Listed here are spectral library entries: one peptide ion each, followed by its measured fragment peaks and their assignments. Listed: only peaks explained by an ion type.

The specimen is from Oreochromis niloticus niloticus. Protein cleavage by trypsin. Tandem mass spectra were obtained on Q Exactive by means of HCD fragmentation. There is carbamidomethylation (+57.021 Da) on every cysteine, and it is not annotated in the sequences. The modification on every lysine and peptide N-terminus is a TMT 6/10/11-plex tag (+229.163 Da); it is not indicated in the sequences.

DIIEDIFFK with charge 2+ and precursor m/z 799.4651
102.055 5 Imm-E
120.081 64 Imm-F
230.170 100 whole tag
345.197 57 b1
358.160 3 int IED
376.275 56 y1
430.286 16 a2
458.281 33 b2
523.344 20 y2
543.371 4 a3
571.365 17 b3
670.413 19 y3
672.413 4 a4
700.408 11 b4
783.497 19 y4
790.456 3 precursor-H2O(2+)
815.433 49 b5
898.526 8 y5
900.520 3 a6
928.516 16 b6
1027.562 10 y6
1075.587 10 b7
1140.654 9 y7
1222.653 3 b8
1253.734 4 y8
Confidence: 0.99

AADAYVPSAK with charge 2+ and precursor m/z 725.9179
136.076 6 Imm-Y
230.170 100 whole tag
258.108 1 int ADA
273.212 10 a1
301.207 14 b1
344.249 3 a2
372.244 7 b2
376.275 20 y1
447.312 8 y2
487.271 37 b3
534.345 3 y3
558.308 19 b4
613.388 2 y4-H2O
631.397 57 y4
693.377 8 a5
716.911 2 precursor-H2O(2+)
721.372 33 b5
730.466 9 y5
792.443 4 a6
820.439 20 b6
893.531 3 y6
964.565 7 y7
1004.524 1 b8
1079.592 2 y8
1150.631 2 y9
Confidence: 0.99

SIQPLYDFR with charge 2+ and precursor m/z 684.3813
101.072 2 Imm-Q
112.087 4 Imm-R-NH3
120.081 18 Imm-F
136.076 24 Imm-Y
158.093 6 y1-NH3
175.119 21 y1
183.150 9 int PL-CO
211.145 6 int PL
230.170 30 whole tag
279.098 2 int YD
289.208 5 a1
305.161 10 y2-NH3
317.203 20 b1
322.188 100 y2
402.293 6 a2
430.287 15 b2
437.215 2 y3
489.236 5 int PLYD
530.351 6 a3
558.346 35 b3
655.398 2 b4
675.374 2 precursor-H2O(2+)
740.485 2 a5
768.485 6 b5
793.389 2 y6-NH3
810.416 7 y6
931.539 2 b6
938.474 3 y7
1046.573 16 b7
1051.550 2 y8
Confidence: 0.99

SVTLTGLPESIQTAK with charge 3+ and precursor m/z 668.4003
101.072 12 Imm-Q
102.055 3 Imm-E
173.129 13 int VT-CO
199.108 29 int PE-CO
201.124 5 int VT
212.103 6 int QT-H2O
217.082 2 int ES
224.160 2 y2(2+)
227.103 52 int PE
230.114 3 int QT
230.171 35 whole tag
242.150 4 int IQ
296.125 70 int PES-H2O
314.135 39 int PES
317.203 7 b1
329.708 15 y4-H2O(2+)
376.276 65 y1
388.276 4 a2
416.272 14 b2
427.220 5 int LPES
447.314 64 y2
499.309 5 b3-H2O
517.320 27 b3
530.352 4 y3-H2O
542.815 4 y8-H2O(2+)
548.362 73 y3
551.820 7 y8(2+)
555.278 5 int PESIQ
602.409 4 a4
612.393 3 b4-H2O
630.404 24 b4
658.411 12 y4-H2O
659.395 18 y4-NH3
676.421 57 y4
713.442 4 b5-H2O
731.452 21 b5
760.478 2 a6
770.463 16 b6-H2O
788.474 99 b6
858.529 3 y6-H2O
859.518 4 y6-NH3
873.563 23 a7
876.537 13 y6
901.558 100 b7
1005.580 5 y7
1102.633 13 y8
1127.657 5 b9
1196.675 8 b10-H2O
1214.684 6 b10
Confidence: 0.99

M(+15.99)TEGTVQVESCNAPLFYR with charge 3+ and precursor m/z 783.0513
101.071 54 Imm-Q
102.055 11 Imm-E
120.081 10 Imm-F
133.043 25 Imm-C(cam)
136.076 22 Imm-Y
158.092 14 y1-NH3
175.119 53 y1
230.170 73 whole tag
283.142 4 int NAP
321.155 5 y2-NH3
338.181 25 y2
348.198 9 y5(2+)
357.175 3 int QVE
358.212 11 int PLF
362.112 4 int SCN
414.253 4 b2-CH4SO
433.151 5 int SCNA
468.225 5 y3-NH3
485.250 17 y3
543.297 18 b3-CH4SO
598.334 5 y4
600.321 18 b4-CH4SO
678.360 5 y5-NH3
695.387 70 y5
701.366 100 b5-CH4SO
766.423 30 y6
800.435 72 b6-CH4SO
863.443 4 y7-NH3
880.464 28 y7
928.493 70 b7-CH4SO
1027.560 12 b8-CH4SO
1040.495 18 y8
1127.530 51 y9
1156.603 11 b9-CH4SO
1238.568 5 y10-H2O
1239.554 4 y10-NH3
1256.574 30 y10
1355.637 15 y11
Confidence: 0.90